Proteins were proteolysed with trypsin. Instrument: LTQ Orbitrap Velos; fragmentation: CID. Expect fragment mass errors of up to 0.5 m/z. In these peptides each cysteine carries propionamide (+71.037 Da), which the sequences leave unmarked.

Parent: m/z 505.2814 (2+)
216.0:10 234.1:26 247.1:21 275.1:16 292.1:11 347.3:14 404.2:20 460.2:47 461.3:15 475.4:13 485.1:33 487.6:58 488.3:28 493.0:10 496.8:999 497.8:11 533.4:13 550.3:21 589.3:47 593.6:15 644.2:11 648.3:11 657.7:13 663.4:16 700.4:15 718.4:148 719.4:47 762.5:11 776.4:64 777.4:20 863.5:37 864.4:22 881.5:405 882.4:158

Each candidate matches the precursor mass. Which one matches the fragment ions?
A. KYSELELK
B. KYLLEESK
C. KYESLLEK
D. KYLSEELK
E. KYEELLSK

Choice E (KYEELLSK). Matched fragment ions of the b and y series: 4 for A, 7 for B, 5 for C, 5 for D and 11 for E.

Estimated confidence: high
Assignments:
- 234.1: y2+
- 460.2: y4+
- 461.3: y4+ isotope
- 550.3: b4+
- 589.3: y5+
- 663.4: b5+
- 718.4: y6+
- 719.4: y6+ isotope
- 776.4: b6+
- 777.4: b6+ isotope
- 881.5: y7+
- 882.4: y7+ isotope